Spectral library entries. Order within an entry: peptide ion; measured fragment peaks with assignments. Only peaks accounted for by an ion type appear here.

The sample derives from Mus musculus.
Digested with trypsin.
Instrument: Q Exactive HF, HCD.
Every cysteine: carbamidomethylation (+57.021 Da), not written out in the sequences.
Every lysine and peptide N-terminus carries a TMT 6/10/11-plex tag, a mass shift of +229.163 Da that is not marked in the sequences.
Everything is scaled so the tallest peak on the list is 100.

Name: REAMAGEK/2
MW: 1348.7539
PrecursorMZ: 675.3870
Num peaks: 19
230.170 100 cleaved tag
350.195 3 b4-H2O++
376.275 31 y1
386.271 20 b1
498.288 16 b2-NH3
562.340 13 y3
569.323 12 b3-NH3
633.376 4 y4
666.870 23 p-NH3++
700.365 11 b4-NH3
717.392 3 b4
764.416 12 y5
771.402 10 b5-NH3
828.422 5 b6-NH3
835.455 10 y6
946.493 3 y7-H2O
957.466 4 b7-NH3
964.493 4 y7
974.490 11 b7
Estimated confidence: 99%

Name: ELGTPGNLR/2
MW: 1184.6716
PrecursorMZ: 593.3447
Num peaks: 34
155.082 15 internal PG
157.108 4 y1-H2O
158.092 31 y1-NH3
171.113 3 internal LG
172.072 2 internal GN
175.119 95 y1
200.140 10 internal NL-CO
228.134 7 internal NL
230.170 100 cleaved tag
269.124 61 internal PGN
271.176 13 y2-NH3
288.203 12 y2
331.218 45 a1
359.212 65 b1
382.208 28 internal PGNL
385.219 17 y3-NH3
402.245 2 y3
442.241 3 y4-NH3
444.302 10 a2
459.267 2 y4
472.297 23 b2
529.319 49 b3
539.294 42 y5-NH3
556.320 39 y5
602.371 40 a4
612.356 19 b4-H2O
630.366 85 b4
657.368 4 y6
714.389 20 y7
784.441 20 b6
827.474 45 y8
870.487 8 a7
880.473 2 b7-H2O
898.484 29 b7
Estimated confidence: 99%

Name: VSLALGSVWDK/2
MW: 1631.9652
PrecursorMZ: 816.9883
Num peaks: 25
159.092 3 immonium W
230.170 100 cleaved tag
258.146 2 internal LGS
272.160 3 internal SLA
301.244 16 a1
329.238 16 b1
376.275 51 y1
398.261 4 b2-H2O
416.270 27 b2
491.303 3 y2
501.361 7 a3
511.345 4 b3-H2O
529.355 22 b3
572.399 2 a4
600.392 28 b4
677.384 13 y3
713.476 9 b5
770.499 8 b6
776.448 4 y4
829.536 3 a7
857.529 8 b7
920.503 4 y6
1033.585 3 y7
1257.700 3 b10
1304.740 2 y10
Estimated confidence: 99%

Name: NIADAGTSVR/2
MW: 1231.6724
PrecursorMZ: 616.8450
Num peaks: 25
157.108 3 y1-H2O
158.093 26 y1-NH3
159.113 16 internal SV-CO
175.119 100 y1
187.108 14 internal SV
230.171 96 cleaved tag
257.161 11 y2-NH3
274.187 7 y2
316.218 15 a1
344.193 5 y3-NH3
344.212 48 b1
361.219 3 y3
429.303 15 a2
457.297 29 b2
528.335 15 b3
572.313 4 y6-H2O
590.326 90 y6
643.362 63 b4
705.354 6 y7
714.398 10 b5
771.420 17 b6
776.391 14 y8
854.457 5 b7-H2O
872.466 5 b7
889.470 4 y9
Estimated confidence: 99%

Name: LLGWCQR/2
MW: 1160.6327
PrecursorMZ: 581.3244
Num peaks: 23
133.043 14 immonium C(cam)
158.092 8 y1-NH3
159.092 17 immonium W
175.119 19 y1
230.170 100 cleaved tag
286.151 6 y2-NH3
303.178 4 y2
315.259 27 a1
343.254 41 b1
357.192 1 internal LGW
404.139 1 internal GWC
446.182 9 y3-NH3
456.338 8 b2
463.208 2 y3
513.360 24 b3
632.261 1 y4-NH3
649.286 1 y4
671.445 11 a4
699.440 6 b4
706.309 5 y5
819.394 11 y6
831.474 3 a5
859.469 1 b5
Estimated confidence: 99%